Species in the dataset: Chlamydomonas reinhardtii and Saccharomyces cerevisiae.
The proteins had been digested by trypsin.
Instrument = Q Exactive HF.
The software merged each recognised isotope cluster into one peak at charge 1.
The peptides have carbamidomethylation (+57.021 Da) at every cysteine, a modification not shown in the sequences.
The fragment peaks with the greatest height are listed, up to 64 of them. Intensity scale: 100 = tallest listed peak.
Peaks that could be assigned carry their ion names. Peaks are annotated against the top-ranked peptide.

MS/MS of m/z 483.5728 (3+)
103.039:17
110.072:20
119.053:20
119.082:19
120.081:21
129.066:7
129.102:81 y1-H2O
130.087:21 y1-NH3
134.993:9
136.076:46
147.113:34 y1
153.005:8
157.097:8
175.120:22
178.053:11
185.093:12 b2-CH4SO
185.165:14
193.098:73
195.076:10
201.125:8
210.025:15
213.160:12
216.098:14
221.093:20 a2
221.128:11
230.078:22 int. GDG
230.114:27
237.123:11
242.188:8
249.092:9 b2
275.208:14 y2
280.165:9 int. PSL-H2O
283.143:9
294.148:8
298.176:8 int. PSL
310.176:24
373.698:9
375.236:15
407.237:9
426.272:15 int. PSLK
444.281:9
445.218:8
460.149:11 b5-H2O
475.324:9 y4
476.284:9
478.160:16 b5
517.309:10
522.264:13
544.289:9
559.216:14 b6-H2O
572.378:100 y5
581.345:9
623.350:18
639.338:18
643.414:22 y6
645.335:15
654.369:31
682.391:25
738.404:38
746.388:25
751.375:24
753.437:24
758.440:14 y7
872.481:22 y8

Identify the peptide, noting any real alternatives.
M[Oxidation]TGDGVNDAPSLKK
Est. probability: 0.99

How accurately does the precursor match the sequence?
That is an error of -0.8 ppm, since the calculated m/z is 483.5732.